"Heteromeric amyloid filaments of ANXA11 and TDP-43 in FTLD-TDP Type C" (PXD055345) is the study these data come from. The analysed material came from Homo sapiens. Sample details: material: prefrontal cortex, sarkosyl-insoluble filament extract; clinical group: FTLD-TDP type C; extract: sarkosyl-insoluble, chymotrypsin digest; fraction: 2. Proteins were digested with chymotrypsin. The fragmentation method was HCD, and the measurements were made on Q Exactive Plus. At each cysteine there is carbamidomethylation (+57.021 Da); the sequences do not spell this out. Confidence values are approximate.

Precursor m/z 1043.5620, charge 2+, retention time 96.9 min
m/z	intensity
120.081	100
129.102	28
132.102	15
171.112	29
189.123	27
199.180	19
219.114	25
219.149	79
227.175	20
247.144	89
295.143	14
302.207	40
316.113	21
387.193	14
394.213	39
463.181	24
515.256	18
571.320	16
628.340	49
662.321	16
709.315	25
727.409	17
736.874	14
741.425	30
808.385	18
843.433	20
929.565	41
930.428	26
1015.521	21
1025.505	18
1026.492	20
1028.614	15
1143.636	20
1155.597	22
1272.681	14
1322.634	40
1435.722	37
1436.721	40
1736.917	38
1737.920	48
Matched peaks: 302.207 y3 | 316.113 b3 | 736.874 b15++ | 843.433 b18++ | 1155.597 b12
Matches:
* AEDVGSNKGAIIGLM[Oxidation]VGGVVIA, probability 60%
* anything else, probability 40%